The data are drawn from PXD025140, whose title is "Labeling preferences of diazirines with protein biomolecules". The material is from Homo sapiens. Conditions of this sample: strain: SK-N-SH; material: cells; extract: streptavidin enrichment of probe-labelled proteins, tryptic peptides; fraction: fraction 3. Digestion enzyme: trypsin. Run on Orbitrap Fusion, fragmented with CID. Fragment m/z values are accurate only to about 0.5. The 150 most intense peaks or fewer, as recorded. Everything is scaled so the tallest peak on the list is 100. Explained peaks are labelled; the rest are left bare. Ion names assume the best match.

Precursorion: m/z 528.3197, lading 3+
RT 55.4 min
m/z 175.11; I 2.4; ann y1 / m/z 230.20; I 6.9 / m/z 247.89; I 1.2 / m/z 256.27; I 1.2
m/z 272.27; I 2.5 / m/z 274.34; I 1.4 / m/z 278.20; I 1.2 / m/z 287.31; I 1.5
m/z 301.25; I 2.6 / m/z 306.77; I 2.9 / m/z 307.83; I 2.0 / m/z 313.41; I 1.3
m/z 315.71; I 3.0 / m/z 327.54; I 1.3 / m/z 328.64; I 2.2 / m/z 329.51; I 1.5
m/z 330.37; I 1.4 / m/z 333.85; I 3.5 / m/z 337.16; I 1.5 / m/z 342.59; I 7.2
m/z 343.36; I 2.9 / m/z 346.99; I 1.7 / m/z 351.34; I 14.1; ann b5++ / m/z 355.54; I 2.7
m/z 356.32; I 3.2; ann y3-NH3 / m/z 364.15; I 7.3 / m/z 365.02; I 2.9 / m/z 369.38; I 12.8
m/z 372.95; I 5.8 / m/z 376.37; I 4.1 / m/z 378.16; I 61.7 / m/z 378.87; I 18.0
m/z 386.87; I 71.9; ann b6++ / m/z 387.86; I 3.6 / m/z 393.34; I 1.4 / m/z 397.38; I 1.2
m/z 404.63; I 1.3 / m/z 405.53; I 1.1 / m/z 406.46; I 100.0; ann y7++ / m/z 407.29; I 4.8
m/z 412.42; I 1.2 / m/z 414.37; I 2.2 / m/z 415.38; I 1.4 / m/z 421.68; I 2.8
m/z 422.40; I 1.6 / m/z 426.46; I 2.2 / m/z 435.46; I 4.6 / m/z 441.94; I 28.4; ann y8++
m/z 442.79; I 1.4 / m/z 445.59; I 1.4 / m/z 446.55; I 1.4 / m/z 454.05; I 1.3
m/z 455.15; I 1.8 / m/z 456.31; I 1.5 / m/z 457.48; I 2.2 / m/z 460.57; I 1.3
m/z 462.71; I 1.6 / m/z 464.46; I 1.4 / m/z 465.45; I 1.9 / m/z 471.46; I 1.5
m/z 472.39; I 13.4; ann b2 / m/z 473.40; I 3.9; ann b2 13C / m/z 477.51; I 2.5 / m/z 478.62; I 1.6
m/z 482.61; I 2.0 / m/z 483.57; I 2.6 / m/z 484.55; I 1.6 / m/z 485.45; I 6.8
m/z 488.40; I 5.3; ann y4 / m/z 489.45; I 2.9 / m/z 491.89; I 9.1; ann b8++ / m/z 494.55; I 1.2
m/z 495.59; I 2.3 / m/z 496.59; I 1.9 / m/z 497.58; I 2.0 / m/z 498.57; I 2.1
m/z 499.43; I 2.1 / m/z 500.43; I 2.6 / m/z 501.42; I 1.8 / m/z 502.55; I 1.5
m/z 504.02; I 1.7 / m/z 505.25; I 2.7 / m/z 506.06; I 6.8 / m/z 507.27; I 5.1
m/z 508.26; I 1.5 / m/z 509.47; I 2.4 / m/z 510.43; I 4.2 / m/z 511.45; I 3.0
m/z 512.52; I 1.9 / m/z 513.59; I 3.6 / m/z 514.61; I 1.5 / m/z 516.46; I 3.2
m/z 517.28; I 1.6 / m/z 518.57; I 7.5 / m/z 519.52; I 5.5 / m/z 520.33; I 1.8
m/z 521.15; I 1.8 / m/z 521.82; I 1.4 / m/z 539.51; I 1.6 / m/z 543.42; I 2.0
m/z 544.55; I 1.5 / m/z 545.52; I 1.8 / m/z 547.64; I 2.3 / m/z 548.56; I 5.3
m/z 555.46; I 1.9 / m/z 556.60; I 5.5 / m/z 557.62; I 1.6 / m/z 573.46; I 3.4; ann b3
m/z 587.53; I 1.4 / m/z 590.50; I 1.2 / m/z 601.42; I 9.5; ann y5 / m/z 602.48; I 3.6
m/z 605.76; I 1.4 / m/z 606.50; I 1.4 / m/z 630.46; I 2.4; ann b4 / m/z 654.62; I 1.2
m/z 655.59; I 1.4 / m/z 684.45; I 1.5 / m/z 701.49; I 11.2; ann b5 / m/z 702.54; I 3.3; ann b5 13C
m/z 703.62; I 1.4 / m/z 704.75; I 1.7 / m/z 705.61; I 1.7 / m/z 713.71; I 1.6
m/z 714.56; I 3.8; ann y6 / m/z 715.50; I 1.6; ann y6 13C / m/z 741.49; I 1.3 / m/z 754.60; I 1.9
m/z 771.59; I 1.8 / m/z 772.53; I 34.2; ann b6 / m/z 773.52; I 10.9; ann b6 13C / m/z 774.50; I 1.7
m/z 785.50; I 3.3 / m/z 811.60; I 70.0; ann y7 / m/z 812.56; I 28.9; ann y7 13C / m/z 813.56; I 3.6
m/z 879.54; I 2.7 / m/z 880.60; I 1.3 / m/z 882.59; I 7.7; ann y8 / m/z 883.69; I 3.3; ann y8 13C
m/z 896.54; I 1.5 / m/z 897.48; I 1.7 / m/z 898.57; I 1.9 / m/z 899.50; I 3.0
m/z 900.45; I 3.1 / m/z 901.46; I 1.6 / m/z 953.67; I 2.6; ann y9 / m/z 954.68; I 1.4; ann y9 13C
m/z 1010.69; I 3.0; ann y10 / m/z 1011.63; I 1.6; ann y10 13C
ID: NK(+229.16)TGAAPIIDVVR, secure, 99%
PTMs: a TMT 6/10/11-plex tag on K2
Formula: C67[13C]4H124N19[15N]O20
Calculated mass: 1581.9405 Da
Matched intensity: 54%
Backbone bonds with an ion: 9 of 12
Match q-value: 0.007
Taxon: Homo sapiens
Neutral mass: 1581.937 Da
Order taken from the database: N1-K2, D10-V12